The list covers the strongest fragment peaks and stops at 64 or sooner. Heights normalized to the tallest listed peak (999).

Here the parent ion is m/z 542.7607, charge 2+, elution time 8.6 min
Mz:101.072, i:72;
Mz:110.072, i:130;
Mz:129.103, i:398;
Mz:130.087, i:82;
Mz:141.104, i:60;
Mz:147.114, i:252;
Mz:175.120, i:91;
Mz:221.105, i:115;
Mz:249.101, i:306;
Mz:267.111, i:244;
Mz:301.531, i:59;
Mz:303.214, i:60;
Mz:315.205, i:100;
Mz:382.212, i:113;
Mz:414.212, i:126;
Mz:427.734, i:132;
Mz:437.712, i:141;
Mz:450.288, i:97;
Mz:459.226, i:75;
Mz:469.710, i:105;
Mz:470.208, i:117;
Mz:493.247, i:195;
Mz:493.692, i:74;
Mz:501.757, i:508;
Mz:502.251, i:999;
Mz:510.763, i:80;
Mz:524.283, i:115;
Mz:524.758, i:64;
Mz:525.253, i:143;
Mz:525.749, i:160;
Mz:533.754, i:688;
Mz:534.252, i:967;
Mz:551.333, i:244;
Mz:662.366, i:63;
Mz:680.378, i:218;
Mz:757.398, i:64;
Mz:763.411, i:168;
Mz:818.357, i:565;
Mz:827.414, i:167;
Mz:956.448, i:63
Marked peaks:
mz,ion
534.252,prec-NH3++
533.754,prec-H2O++
129.103,y1-H2O
147.114,y1
551.333,y4
680.378,y5
763.411,y6-CH4SO
827.414,y6
414.212,y6++
470.208,b7++ 13C
382.212,y6-CH4SO++
469.710,b7++
450.288,y3
130.087,y1-NH3
510.763,prec-CH4SO++
101.072,a1
956.448,y7
662.366,y5-H2O
303.214,y2
Call: QEM(ox)ETFRK
How sure: near certain, 99%
Calculated monoisotopic mass: 1083.5019 Da; Precursor mass error: +4.6 ppm; Explained intensity: 48%; Bond coverage: 7 of 7; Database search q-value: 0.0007

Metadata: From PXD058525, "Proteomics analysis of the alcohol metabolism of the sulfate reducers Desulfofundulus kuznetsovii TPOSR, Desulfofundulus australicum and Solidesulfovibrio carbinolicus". Recorded for this sample: material: cells; genotype: wild type; treatment: electron donor: methanol; dose: 20 mM; medium: sulfate basal medium with cobalt and vitamin B12; time: mid-exponential phase. Proteins were subjected to digestion with trypsin. The instrument was Orbitrap Exploris 480, and the fragmentation method was HCD.